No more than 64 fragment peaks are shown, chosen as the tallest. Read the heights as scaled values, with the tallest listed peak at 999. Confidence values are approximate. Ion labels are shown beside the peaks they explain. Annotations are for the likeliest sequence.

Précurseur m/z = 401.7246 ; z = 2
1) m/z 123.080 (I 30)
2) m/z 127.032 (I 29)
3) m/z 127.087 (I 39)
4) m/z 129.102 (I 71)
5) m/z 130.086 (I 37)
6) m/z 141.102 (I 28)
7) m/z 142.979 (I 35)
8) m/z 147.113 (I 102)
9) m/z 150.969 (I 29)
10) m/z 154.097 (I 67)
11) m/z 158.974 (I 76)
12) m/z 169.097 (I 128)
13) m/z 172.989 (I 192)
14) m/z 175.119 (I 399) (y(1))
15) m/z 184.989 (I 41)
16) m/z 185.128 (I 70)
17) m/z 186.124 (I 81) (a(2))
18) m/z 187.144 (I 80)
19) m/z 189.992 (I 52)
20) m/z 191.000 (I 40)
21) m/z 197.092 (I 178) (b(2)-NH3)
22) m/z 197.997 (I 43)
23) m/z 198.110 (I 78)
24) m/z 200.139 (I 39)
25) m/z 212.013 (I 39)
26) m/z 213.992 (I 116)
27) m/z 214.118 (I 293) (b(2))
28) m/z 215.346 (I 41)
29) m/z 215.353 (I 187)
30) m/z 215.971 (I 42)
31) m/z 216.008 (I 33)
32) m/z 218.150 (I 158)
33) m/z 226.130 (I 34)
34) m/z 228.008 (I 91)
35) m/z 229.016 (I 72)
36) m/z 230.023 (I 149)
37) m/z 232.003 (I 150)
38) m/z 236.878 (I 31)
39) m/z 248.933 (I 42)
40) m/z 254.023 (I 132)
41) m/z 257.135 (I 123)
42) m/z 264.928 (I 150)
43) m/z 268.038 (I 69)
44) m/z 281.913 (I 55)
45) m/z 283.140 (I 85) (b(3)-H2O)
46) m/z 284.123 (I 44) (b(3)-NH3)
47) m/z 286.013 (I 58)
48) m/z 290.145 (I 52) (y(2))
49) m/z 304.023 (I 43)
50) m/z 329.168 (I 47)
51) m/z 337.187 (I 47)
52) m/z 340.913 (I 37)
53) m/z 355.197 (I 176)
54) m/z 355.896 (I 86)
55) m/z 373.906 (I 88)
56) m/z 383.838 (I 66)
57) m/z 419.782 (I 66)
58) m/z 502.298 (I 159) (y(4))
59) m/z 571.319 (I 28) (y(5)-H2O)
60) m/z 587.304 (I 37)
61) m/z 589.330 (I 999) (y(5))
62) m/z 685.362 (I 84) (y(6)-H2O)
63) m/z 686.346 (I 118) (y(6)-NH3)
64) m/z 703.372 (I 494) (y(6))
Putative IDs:
1. VNSVIDR 0.98
Modifications: none | Elemental formula: C33H59N11O12 | Monoisotopic mass: 801.4345 Da | Mass error: +0.2 ppm | Share of listed intensity explained: 44% | Bond coverage: 5 of 6 | Protein: Small ribosomal subunit protein uS4 (rpsD, P48939) | Residues: 176-182 | Taxon: Synechocystis sp.

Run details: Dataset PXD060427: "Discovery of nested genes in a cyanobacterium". The sample was obtained from Synechocystis sp. PCC 6803. Sample conditions: strain: PCC 6803 wild type; material: cells; genotype: wild type carrying rhamnose-inducible FLAG-tagged protein plasmid; medium: CD medium, high-density cultivation; time: 24 h after rhamnose induction; extract: anti-FLAG co-immunoprecipitation eluate. The sample was digested using trypsin. Spectrometer: Q Exactive HF. Peaks come from MaxQuant's processed lists, in which most multiply charged fragments are given as 1+.